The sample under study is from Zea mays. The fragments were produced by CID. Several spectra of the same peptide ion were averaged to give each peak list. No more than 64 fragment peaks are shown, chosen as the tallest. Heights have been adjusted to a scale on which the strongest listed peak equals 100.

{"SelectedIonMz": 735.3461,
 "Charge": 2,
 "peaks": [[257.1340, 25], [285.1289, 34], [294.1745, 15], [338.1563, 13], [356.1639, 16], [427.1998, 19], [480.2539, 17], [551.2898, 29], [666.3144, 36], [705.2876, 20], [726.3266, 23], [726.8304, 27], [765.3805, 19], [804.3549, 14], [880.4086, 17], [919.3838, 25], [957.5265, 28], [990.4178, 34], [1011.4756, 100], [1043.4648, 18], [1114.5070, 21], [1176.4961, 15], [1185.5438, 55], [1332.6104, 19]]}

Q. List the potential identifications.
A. HFAAYDVDAWFK (very high)

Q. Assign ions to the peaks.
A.
ion	m/z
a2	257.13
b2	285.13
y2	294.17
b3-H2O	338.16
b3	356.16
b4	427.20
y3	480.25
y4	551.29
y5	666.31
b6	705.29
precursor-H2O^2+	726.33
precursor-NH3^2+	726.83
y6	765.38
b7	804.35
y7	880.41
b8	919.38
b9	990.42
y8	1043.46
y9	1114.51
b10	1176.50
y10	1185.54
y11	1332.61

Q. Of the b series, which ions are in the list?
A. b2, b3, b4, b6, b7, b8, b9 and b10.

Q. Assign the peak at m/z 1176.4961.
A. At m/z 1176.4961 the ion is b10, which denotes the first 10 residues (HFAAYDVDAW), charge 1+.

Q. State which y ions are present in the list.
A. y2, y3, y4, y5, y6, y7, y8, y9, y10 and y11.